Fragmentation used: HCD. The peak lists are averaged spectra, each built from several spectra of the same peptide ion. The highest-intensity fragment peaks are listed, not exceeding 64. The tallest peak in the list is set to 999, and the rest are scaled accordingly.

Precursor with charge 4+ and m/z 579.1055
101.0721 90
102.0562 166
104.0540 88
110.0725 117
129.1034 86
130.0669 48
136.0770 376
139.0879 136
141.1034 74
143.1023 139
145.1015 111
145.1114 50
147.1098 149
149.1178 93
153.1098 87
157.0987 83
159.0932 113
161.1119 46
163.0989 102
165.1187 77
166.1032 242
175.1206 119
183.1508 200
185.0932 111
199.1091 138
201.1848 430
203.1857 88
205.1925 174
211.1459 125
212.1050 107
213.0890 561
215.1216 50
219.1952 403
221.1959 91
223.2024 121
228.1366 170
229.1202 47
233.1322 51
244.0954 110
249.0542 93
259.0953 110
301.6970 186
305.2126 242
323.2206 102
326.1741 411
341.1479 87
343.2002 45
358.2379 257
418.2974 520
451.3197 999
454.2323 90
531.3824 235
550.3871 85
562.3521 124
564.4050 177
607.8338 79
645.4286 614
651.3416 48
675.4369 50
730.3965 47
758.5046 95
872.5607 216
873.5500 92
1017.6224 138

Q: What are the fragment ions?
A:
451.3197 → y1 +K(itraq8)
564.4050 → y2 +I
1017.6224 → y6
418.2974 → b1 +(itraq8)-I
531.3824 → b2 +L
645.4286 → b3 +N
758.5046 → b4 +I
872.5607 → b5 +N
675.4369 → y3-NH3
326.1741 → PDL internal
454.2323 → PLDQ internal
651.3416 → PDLPLD internal
101.0721 → imm(Q)
305.2126 → whole tag
873.5500 → b5 13C

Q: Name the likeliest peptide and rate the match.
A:
#1 (itraq8)-ILNINVPDLPLDQIK(itraq8) [99%]

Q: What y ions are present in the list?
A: y1, y2 and y6.